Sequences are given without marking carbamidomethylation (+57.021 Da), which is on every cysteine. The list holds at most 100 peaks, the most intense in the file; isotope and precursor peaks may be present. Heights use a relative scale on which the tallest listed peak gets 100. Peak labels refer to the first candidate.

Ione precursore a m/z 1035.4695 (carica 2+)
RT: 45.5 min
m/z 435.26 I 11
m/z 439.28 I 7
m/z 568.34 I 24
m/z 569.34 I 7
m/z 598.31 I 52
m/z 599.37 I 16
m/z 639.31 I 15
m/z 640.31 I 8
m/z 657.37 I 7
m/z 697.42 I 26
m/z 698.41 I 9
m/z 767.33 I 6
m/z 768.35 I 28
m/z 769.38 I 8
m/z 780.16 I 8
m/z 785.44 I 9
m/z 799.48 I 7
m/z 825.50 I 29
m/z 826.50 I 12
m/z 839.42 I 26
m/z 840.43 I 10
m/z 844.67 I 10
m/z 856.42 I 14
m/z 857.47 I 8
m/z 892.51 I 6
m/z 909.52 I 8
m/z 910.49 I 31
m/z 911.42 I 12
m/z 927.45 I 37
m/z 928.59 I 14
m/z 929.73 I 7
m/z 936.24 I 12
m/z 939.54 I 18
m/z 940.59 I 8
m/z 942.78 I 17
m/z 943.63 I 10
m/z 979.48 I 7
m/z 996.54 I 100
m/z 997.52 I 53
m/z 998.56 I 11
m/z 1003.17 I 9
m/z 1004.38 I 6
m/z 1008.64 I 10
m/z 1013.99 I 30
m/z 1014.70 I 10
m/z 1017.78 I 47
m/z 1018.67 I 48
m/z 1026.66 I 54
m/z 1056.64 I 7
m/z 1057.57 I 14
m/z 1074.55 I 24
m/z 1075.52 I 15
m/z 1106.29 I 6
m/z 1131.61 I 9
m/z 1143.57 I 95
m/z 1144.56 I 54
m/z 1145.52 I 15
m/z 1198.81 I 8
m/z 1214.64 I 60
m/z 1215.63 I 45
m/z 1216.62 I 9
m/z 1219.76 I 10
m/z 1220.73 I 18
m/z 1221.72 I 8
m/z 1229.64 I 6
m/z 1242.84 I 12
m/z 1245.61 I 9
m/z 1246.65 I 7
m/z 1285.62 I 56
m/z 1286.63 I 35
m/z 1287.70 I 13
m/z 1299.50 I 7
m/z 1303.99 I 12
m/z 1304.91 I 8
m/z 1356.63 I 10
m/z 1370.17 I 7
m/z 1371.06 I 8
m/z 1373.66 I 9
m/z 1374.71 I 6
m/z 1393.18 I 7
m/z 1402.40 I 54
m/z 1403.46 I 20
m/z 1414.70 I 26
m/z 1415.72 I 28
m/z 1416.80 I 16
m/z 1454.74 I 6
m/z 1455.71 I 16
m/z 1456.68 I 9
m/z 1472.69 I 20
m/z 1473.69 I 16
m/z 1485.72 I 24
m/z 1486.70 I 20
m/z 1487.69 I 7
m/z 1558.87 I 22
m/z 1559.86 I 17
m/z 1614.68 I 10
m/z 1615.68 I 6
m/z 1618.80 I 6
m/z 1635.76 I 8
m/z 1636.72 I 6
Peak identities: 435.26 (y(3)); 439.28 (b(4)-NH3); 568.34 (b(5)-NH3); 569.34 (b(5)-NH3 isotope); 598.31 (y(4)); 599.37 (y(4) isotope); 639.31 (b(6)-NH3); 640.31 (b(6)-NH3 isotope); 697.42 (y(5)); 698.41 (y(5) isotope); 767.33 (b(7)-H2O); 768.35 (b(7)-NH3 or y(6)); 785.44 (b(7)); 825.50 (y(7)); 826.50 (y(7) isotope); 839.42 (b(8)-NH3); 840.43 (b(8)-NH3 isotope); 856.42 (b(8)); 857.47 (b(8) isotope); 909.52 (b(9)-H2O); 910.49 (b(9)-NH3); 911.42 (b(9)-NH3 isotope); 927.45 (b(9)); 928.59 (b(9) isotope); 936.24 (y(17)²⁺); 939.54 (y(8)); 940.59 (y(8) isotope); 979.48 (y(9)-NH3); 996.54 (y(9)); 997.52 (y(9) isotope); 1026.66 (parent-H2O²⁺); 1056.64 (b(10)-H2O); 1057.57 (b(10)-NH3); 1074.55 (b(10)); 1075.52 (b(10) isotope); 1131.61 (b(11)); 1143.57 (y(10)); 1144.56 (y(10) isotope); 1214.64 (y(11)); 1215.63 (y(11) isotope); 1245.61 (b(12)); 1246.65 (b(12) isotope); 1285.62 (y(12)); 1286.63 (y(12) isotope); 1356.63 (b(14)-NH3); 1373.66 (b(14)); 1374.71 (b(14) isotope); 1414.70 (y(13)); 1415.72 (y(13) isotope); 1454.74 (b(15)-H2O); 1455.71 (b(15)-NH3); 1456.68 (b(15)-NH3 isotope); 1472.69 (b(15)); 1473.69 (b(15) isotope); 1485.72 (y(14)); 1486.70 (y(14) isotope); 1614.68 (y(15)); 1615.68 (y(15) isotope); 1618.80 (b(16)-NH3); 1635.76 (b(16)); 1636.72 (b(16) isotope)
Top candidate: QAQQEAEAAFGNGAVYMER (99%)
Theoretical neutral mass: 2068.9273 Da
Cleavages seen: 13 of 18
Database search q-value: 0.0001
Precursor neutral mass: 2068.924 Da
Residues the ladder does not order: Q1-A2, G13-A14, M17-R19

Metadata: Sample origin: Chlamydomonas reinhardtii. Sample details: run type: fraction series; material: whole cells; fraction: 50. Peptides were generated by digestion with trypsin. The data were collected using CID fragmentation. Fragments were measured at unit resolution, so match them within 0.5 m/z.